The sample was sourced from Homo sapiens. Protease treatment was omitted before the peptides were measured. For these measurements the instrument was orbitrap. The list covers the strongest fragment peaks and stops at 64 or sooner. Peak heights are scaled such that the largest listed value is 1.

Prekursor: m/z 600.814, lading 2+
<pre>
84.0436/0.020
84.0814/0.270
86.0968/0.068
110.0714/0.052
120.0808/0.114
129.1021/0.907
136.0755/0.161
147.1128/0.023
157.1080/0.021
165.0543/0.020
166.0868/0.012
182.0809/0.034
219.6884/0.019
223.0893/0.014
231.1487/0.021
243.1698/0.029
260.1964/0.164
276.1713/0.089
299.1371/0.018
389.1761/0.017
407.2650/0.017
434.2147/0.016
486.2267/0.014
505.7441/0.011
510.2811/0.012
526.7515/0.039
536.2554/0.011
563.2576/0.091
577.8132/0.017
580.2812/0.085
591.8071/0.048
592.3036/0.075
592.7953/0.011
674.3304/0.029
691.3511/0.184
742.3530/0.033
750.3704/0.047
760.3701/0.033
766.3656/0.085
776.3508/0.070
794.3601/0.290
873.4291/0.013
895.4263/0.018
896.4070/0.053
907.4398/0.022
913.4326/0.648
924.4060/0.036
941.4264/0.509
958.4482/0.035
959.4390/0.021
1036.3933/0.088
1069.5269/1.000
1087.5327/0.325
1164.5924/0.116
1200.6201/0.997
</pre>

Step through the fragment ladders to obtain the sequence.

Precursor (2+) at m/z 600.814: neutral mass 1199.613 Da.

b ions in order from the N-terminus, measured from a proton (1.007):
b(n) 434.2147: +433.2074 = an unassigned stretch
b(n) 563.2576: +129.0429 = E
b(n) 691.3511: +128.0935 = K
b(n) 794.3601: +103.0090 = C
b(n) 941.4264: +147.0663 = F
b(n) 1069.5269: +128.1005 = K
From the last b ion to the whole peptide (MH+, less water): 113.08 = L/I

From these steps alone: <gap 433.2074>EKCFKL. Read L as L or I.

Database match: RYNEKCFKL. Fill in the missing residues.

433.2074 Da is RYN, whose residues add up to 433.207.
Whole peptide: calculated 1199.612 Da, measured 1199.613.

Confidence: 99%
Interpreted peaks:
* 260.1964 = y2
* 407.2650 = y3
* 434.2147 = b3
* 563.2576 = b4
* 691.3511 = b5
* 794.3601 = b6
* 941.4264 = b7
* 1069.5269 = b8
* 243.1698 = y2-17
* 674.3304 = b5-17
* 776.3508 = b6-18
* 924.4060 = b7-17
* 526.7515 = b8-17^2
* 766.3656 = a6
* 913.4326 = a7
* 591.8071 = precursor-18^2
* 592.3036 = precursor-17^2
* 1200.6201 = precursor
* 276.1713 = int(FK)
* 84.0436 = imm. E-18
* 84.0814 = imm. K-17
* 86.0968 = imm. L/I
* 120.0808 = imm. F
* 136.0755 = imm. Y